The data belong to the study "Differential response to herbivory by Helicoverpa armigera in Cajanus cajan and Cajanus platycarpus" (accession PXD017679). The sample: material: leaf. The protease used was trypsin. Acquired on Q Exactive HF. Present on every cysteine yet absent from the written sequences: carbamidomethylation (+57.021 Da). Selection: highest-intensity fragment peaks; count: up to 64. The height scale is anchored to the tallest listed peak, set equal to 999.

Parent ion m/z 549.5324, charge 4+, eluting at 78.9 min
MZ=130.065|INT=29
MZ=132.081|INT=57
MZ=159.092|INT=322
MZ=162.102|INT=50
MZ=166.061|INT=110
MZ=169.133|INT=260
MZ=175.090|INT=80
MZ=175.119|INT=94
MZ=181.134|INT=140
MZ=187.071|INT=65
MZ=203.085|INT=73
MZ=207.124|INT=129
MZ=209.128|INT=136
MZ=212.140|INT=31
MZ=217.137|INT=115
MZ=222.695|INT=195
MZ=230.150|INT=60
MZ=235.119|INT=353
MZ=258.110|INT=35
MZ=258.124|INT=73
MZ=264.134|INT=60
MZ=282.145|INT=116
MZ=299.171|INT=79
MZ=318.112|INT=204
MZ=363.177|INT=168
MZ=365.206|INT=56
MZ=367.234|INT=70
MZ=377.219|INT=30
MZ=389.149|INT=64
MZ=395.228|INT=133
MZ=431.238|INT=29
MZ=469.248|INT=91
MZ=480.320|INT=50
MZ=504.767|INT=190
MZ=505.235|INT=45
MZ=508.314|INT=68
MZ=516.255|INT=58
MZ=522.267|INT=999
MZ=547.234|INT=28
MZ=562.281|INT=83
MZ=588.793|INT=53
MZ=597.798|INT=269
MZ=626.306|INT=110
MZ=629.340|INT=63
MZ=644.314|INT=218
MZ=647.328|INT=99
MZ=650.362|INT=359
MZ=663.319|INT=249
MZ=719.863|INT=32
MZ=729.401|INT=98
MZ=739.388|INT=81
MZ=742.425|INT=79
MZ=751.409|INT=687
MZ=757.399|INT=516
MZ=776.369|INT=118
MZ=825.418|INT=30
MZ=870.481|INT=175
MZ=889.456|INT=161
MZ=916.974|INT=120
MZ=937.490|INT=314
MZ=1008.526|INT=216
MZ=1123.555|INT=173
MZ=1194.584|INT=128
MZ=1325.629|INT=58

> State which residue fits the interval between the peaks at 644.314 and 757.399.
Gap: 113.085 | Match: leucine or isoleucine (L/I) | Residue mass: 113.084

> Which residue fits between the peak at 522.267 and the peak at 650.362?
Gap of 128.095 observed, consistent with residue mass 128.095 for lysine (K).

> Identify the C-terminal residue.
R = arginine.

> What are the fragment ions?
[(175.119, "y1+ +R"), (522.267, "y4+ +PYS"), (650.362, "y5+ +K"), (751.409, "y6+ +T"), (937.490, "y7+ +W"), (469.248, "y7++"), (1008.526, "y8+ +A"), (504.767, "y8++"), (1123.555, "y9+ +D"), (562.281, "y9++"), (1194.584, "y10+ +A"), (597.798, "y10++"), (1325.629, "y11+ +M"), (663.319, "y11++"), (719.863, "y12++ +L"), (916.974, "y16++"), (363.177, "b4+"), (644.314, "b7+ +PPS"), (757.399, "b8+ +L"), (870.481, "b9+ +L"), (505.235, "y4-NH3+"), (588.793, "y10-H2O++"), (626.306, "b7-H2O+"), (739.388, "b8-H2O+"), (729.401, "a8+"), (175.090, "int. MA-CO"), (187.071, "int. AD"), (203.085, "int. MA"), (207.124, "int. PH-CO"), (212.140, "int. TK-H2O"), (230.150, "int. TK"), (235.119, "int. PH"), (258.110, "int. ADA"), (258.124, "int. AW"), (264.134, "int. PPS-H2O"), (282.145, "int. PPS"), (318.112, "int. MAD"), (389.149, "int. MADA"), (395.228, "int. PPSL"), (508.314, "int. PPSLL"), (516.255, "int. PHPPS"), (629.340, "int. PHPPSL"), (159.092, "imm(W)")]

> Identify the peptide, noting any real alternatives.
GAPHPPSLLMADAWTKPYSR [almost certain, 99%]